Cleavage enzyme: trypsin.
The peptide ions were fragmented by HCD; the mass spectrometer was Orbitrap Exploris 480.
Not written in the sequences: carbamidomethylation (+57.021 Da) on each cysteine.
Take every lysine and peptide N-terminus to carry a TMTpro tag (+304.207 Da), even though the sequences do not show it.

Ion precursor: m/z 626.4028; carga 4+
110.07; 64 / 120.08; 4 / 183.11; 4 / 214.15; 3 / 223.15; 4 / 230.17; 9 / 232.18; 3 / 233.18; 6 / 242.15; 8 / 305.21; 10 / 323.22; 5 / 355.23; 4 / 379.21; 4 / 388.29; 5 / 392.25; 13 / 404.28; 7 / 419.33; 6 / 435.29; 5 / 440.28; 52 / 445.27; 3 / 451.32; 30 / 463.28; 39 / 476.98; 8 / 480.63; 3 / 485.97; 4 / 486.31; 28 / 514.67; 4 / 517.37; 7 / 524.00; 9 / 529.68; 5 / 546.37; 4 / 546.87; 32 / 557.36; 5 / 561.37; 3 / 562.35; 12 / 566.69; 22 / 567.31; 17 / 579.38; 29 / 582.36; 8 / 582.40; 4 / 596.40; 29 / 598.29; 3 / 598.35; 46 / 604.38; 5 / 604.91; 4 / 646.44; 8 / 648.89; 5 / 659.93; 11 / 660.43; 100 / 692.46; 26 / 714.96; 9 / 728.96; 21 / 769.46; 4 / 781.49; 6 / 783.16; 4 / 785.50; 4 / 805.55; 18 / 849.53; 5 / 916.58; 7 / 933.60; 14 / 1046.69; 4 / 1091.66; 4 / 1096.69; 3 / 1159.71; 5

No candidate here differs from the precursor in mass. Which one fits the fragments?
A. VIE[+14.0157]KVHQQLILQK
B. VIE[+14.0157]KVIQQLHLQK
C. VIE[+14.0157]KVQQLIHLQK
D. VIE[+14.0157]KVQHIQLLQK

The answer is D. Ion matches (b and y): 15 for A, 9 for B, 9 for C and 18 for D.

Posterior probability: 90%
Explained peaks: 110.07 immonium H | 214.15 int. IQ-CO | 242.15 int. IQ | 305.21 whole tag | 355.23 int. IQL | 379.21 int. QHI | 404.28 b1 | 451.32 y1 | 486.31 b7+++ | 517.37 b2 | 524.00 b8+++ | 546.87 b4++ | 561.37 y2-H2O | 562.35 y2-NH3 | 566.69 b9+++ | 579.38 y2 | 596.40 b5++ | 604.38 b10+++ | 660.43 b3 | 692.46 y3 | 728.96 b7++ | 785.50 b8++ | 805.55 y4 | 849.53 b9++ | 916.58 y5-NH3 | 933.60 y5 | 1046.69 y6